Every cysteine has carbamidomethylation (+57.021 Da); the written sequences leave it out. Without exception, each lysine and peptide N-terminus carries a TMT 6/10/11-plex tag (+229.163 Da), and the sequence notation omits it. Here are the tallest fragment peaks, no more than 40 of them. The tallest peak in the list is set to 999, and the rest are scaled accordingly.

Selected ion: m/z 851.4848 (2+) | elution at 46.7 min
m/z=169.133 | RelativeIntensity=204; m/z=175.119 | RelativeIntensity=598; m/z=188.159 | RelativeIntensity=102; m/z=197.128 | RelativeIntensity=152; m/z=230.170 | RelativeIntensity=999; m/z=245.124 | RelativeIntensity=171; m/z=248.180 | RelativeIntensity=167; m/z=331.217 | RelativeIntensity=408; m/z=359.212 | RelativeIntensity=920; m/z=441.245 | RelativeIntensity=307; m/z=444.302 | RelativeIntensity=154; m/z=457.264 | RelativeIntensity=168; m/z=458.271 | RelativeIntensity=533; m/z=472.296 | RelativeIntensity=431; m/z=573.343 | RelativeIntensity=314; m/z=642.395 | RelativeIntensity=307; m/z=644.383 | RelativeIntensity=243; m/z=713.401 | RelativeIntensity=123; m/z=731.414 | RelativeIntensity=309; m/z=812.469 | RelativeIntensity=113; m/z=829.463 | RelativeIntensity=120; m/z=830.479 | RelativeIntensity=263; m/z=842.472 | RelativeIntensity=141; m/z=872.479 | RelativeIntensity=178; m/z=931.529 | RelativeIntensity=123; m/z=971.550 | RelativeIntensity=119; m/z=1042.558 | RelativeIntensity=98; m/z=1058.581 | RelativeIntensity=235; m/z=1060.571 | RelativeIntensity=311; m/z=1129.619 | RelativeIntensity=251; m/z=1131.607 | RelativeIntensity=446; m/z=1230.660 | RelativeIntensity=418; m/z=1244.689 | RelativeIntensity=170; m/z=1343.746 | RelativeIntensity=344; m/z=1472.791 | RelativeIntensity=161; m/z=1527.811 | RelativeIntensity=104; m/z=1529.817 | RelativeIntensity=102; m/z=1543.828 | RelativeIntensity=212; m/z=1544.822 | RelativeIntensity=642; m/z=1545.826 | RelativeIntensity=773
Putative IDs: {"ELTASVTEAIPVSR": "99%"}
Molecular formula: C71[13C]4H129N18[15N]O25 | Explained intensity: 79% | Cleavages seen: 11 of 13 | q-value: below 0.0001 | Organism: Homo sapiens | Order taken from the database: P11-S13
Labelled peaks: 175.119 [y1]; 458.271 [y4]; 642.395 [y6]; 872.479 [y8]; 971.550 [y9]; 1058.581 [y10]; 1129.619 [y11]; 1230.660 [y12]; 1343.746 [y13]; 359.212 [b1]; 472.296 [b2]; 573.343 [b3]; 644.383 [b4]; 731.414 [b5]; 830.479 [b6]; 931.529 [b7]; 1060.571 [b8]; 1131.607 [b9]; 1244.689 [b10]; 245.124 [y2-NH3]; 441.245 [y4-NH3]; 713.401 [b5-H2O]; 812.469 [b6-H2O]; 1042.558 [b8-H2O]; 331.217 [a1]; 444.302 [a2]; 842.472 [parent-H2O++]; 169.133 [int(PV-CO)]; 197.128 [int(PV)]; 230.170 [whole tag]

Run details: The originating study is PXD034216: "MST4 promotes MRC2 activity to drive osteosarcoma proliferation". Sample origin: Homo sapiens. The sample: strain: SaOS-2; material: osteosarcoma cells; tmt mix: MST4 overexpression and empty vector control, three replicates each. The protease used was trypsin. Spectra from Orbitrap Fusion, fragmentation method HCD.